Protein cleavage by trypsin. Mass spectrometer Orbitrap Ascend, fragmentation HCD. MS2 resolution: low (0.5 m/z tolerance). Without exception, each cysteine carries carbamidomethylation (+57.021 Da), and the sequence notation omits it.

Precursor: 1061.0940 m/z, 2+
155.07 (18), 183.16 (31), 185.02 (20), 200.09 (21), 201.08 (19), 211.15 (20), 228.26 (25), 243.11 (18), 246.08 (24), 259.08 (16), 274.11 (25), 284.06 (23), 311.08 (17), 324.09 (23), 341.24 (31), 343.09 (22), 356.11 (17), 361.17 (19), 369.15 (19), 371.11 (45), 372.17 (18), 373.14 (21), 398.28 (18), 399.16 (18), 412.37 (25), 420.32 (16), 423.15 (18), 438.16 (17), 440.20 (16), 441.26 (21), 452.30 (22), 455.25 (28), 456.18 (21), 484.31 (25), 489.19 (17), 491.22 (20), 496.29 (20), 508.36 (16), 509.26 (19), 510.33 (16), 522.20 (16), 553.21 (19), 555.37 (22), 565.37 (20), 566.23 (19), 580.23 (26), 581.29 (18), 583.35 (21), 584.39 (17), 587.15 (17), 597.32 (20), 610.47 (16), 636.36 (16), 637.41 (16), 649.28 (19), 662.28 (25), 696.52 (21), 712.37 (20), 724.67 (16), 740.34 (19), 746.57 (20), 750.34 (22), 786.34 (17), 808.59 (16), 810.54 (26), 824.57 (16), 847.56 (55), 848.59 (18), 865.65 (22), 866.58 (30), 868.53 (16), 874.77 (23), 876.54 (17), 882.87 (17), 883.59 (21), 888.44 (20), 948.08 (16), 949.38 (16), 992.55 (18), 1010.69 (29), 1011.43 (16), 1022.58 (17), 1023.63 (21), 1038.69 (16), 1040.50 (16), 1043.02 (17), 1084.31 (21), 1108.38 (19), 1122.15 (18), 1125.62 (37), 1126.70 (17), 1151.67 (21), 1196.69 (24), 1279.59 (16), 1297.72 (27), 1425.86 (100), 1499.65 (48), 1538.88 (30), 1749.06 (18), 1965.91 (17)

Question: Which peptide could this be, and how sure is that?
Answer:
- VLCPIIQTADYPINLAAIK[Label:13C(6)15N(2)] - 0.99

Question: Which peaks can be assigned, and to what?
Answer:
155.07 → y1 +K[Label:13C(6)15N(2)]
637.41 → y6
847.56 → y8 +PI
1010.69 → y9 +Y
1125.62 → y10 +D
1196.69 → y11 +A
1297.72 → y12 +T
1425.86 → y13 +Q
1538.88 → y14 +I
1749.06 → y16 +PI
373.14 → b3 +VLC
583.35 → b5 +PI
696.52 → b6 +I
824.57 → b7 +Q
452.30 → b4-H2O
565.37 → b5-H2O
555.37 → a5
848.59 → y8 isotope
1126.70 → y10 isotope

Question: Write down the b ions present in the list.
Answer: b3, b5, b6 and b7.